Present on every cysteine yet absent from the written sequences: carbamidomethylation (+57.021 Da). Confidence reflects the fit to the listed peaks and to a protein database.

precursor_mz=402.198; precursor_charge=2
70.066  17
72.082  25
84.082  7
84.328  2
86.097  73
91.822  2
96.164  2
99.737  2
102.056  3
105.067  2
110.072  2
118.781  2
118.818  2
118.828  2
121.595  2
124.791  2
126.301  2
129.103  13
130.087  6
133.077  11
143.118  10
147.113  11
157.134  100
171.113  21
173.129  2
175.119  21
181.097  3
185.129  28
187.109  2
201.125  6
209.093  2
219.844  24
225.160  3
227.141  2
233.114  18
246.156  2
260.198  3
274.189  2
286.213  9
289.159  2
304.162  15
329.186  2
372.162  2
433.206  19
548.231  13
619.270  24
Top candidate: ALADEER
Match probability: 98%
Modified residues: none
Fragment assignments:
  86.097 imm(L/I)
  102.056 imm(E)
  157.134 a2
  175.119 y1
  185.129 b2
  304.162 y2
  433.206 y3
  548.231 y4
  619.270 y5

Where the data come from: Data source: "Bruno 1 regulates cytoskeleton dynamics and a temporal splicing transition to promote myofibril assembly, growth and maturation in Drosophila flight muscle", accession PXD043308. The sample material stems from Drosophila melanogaster. Experimental condition: material: flight muscle. Digestion: trypsin. The instrument in this experiment was Q Exactive HF; ions were fragmented by HCD.